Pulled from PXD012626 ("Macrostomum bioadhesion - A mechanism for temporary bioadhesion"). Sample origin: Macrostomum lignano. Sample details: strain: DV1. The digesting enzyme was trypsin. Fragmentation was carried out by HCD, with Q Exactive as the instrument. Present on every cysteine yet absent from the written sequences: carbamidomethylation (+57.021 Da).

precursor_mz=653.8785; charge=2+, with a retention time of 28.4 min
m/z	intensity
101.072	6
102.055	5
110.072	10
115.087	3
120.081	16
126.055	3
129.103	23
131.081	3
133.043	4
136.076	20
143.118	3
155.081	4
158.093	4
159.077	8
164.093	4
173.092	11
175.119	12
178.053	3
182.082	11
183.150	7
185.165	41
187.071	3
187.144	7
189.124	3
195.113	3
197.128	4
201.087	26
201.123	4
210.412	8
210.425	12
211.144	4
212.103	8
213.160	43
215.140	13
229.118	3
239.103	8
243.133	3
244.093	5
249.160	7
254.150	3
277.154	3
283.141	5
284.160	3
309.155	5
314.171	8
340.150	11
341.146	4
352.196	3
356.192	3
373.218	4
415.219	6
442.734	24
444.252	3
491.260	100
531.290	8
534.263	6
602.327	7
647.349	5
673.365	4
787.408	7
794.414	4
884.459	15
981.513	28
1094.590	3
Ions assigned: {"internal AS-CO": 131.081, "y1-NH3+": 158.093, "internal AS": 159.077, "y1+": 175.119, "internal IP-CO": 183.150, "a2+": 185.165, "internal PP": 195.113, "internal IP": 211.144, "internal PN": 212.103, "b2+": 213.160, "internal PNA": 283.141, "internal PPN": 309.155, "y3-NH3+": 356.192, "y3+": 373.218, "y9++": 442.734, "y4+": 444.252, "y10++": 491.260, "y5+": 531.290, "y6+": 602.327, "y7+": 673.365, "y8+": 787.408, "y9+": 884.459, "y10+": 981.513, "y11+": 1094.590}
Call: IVIPPNAASAPTR [very high, 99%]
Chemical formula: C58H99N17O17
Calculated monoisotopic mass: 1305.7405 Da
Precursor mass error: +1.5 ppm
Backbone bonds with an ion: 10 of 12
Measured neutral mass: 1305.742 Da